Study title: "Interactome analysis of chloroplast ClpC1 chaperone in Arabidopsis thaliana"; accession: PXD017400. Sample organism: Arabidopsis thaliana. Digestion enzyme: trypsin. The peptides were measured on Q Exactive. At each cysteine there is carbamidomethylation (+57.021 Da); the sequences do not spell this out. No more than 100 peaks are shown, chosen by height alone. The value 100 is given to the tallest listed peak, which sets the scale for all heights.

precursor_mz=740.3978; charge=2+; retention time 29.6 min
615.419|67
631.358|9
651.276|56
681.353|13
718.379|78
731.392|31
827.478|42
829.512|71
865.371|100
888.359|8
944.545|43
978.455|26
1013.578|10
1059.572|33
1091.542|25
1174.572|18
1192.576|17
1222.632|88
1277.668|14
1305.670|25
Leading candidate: TRYDDVDLITIR, 99%
Mods: none | Formula: C64H106N18O22 | Explained intensity: 79% | Precursor neutral mass: 1478.781 Da
Fragment annotation: 615.419: y5+ | 829.512: y7+ | 944.545: y8+ | 1059.572: y9+ | 1222.632: y10+ | 651.276: b5+ | 865.371: b7+ | 978.455: b8+ | 1091.542: b9+ | 1192.576: b10+ | 1305.670: b11+ | 681.353: y11-NH3++ | 1174.572: b10-H2O+ | 731.392: parent-H2O++